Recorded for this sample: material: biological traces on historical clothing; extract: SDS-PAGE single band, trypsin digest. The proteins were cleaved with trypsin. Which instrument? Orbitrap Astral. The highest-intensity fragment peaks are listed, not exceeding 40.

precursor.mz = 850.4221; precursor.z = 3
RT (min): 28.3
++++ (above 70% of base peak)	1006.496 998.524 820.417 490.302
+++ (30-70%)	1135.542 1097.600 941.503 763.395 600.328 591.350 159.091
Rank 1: IRNELSVEGVTSEEWGGDTPFVK [good, 90%]
Modifications: none
Chemical formula: C112H173N29O39
Precursor error: -0.0 ppm
Intensity explained: 95%
Measured neutral mass: 2548.244 Da
Interpreted peaks: {"159.09": "immonium W", "490.30": "y4", "591.35": "y5", "763.40": "y7", "820.42": "y8", "941.50": "b8", "998.52": "b9", "1006.50": "y9", "1097.60": "b10", "1135.54": "y10"}